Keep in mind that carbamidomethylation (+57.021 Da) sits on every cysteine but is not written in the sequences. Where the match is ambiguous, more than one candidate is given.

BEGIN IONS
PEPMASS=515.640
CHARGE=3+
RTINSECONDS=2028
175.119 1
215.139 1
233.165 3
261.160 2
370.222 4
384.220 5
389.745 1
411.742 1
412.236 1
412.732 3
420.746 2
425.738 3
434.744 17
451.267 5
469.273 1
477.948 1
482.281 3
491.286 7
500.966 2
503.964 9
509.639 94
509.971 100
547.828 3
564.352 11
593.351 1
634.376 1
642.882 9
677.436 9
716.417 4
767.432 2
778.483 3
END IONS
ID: LFVRNHTLLYIR (confident)
Molecular formula: C73H117N21O16
Intensity explained: 93%
Precursor neutral mass: 1543.898 Da
Stretches of unproven order: R4-H6, Y10-I11
Annotated peaks:
  175.119 y1+
  215.139 TL internal
  233.165 a2+
  261.160 b2+
  370.222 VRN internal
  384.220 b6++
  389.745 y6++
  425.738 b7-H2O++
  434.744 b7++
  451.267 y3+
  477.948 y11+++
  482.281 b8-H2O++
  491.286 b8++
  509.639 precursor-H2O+++
  509.971 precursor-H2O+++ isotope
  547.828 b9++
  564.352 y4+
  593.351 y9++
  642.882 y10++
  677.436 y5+
  716.417 y11++
  767.432 b6+
  778.483 y6+

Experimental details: Fragmentation mode: HCD. The peptides are synthetic standards.